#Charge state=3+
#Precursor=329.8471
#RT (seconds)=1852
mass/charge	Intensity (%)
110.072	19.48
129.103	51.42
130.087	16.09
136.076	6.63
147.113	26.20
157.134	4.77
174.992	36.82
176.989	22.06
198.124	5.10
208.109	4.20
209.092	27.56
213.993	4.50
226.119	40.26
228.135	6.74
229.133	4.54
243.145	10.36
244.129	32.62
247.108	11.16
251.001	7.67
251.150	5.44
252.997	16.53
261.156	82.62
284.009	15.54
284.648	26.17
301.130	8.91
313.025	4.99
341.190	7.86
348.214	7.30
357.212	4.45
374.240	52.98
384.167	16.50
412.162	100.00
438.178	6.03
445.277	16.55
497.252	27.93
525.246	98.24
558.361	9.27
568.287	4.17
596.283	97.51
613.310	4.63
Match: EYHLAINK - high, 99%
Elemental formula: C45H70N12O13 | Calculated mass: 986.5185 Da | Source protein: Galactose mutarotase (GALM, Q96C23) | Location: 94-101 | Organism: Homo sapiens | Neutral mass: 986.519 Da
Fragment ions: imm H = 110.072; y1-H2O = 129.103; y1-NH3 = 130.087; imm Y = 136.076; y1 = 147.113; int. IN = 228.135; y2-H2O = 243.145; y2-NH3 = 244.129; int. HL = 251.150; y2 = 261.156; int. YH = 301.130; y6(2+) = 348.214; y3-NH3 = 357.212; y3 = 374.240; b3-H2O = 412.162; y4 = 445.277; b4-H2O = 525.246; y5 = 558.361; b5-H2O = 596.283

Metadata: The sample was sourced from Homo sapiens. Digestion enzyme: trypsin. Precursors were fragmented using HCD.